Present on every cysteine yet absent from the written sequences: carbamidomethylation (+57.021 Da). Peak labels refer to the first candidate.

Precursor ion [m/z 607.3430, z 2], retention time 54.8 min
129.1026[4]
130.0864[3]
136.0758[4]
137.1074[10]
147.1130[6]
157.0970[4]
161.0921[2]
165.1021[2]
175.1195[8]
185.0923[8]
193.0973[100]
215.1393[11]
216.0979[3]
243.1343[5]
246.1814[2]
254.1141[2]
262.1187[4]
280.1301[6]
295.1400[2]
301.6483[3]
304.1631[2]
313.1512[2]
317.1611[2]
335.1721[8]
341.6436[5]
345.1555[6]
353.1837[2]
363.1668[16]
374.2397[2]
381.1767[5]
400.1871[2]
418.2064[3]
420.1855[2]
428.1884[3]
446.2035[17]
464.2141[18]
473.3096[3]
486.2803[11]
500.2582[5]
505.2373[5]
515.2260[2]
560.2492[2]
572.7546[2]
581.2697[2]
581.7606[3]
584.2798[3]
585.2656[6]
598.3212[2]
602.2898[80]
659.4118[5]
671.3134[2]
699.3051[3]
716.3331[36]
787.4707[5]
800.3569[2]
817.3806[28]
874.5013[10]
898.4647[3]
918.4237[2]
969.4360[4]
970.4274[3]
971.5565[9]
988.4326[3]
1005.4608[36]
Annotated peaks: 147.1130 (y1 +K); 246.1814 (y2 +V); 374.2397 (y3 +Q); 473.3096 (y4 +V); 659.4118 (y6 +SV); 787.4707 (y7 +Q); 874.5013 (y8 +S); 971.5565 (y9 +P); 486.2803 (y9^2+); 243.1343 (b2 +LE); 129.1026 (y1-H2O); 130.0864 (y1-NH3); 215.1393 (a2)
Possible sequences:
- LEPSQSVVQVK, probability 90%
Mods: none
Mass error: +0.0 ppm
Explained intensity: 14%
Backbone bonds with an ion: 8 of 10
From protein: Nodal modulator 1 (A0A8R2LWA9)
Protein's organism: Bombyx mori
Order taken from the database: L1-E2, S6-V7

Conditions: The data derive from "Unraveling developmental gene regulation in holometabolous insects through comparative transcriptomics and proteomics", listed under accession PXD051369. Derived from Bombyx mori. Conditions of this sample: material: whole animal; time: egg, freshly laid (white); stage: egg. Enzymatic digestion was performed using trypsin. Instrument: Orbitrap Exploris 480, HCD.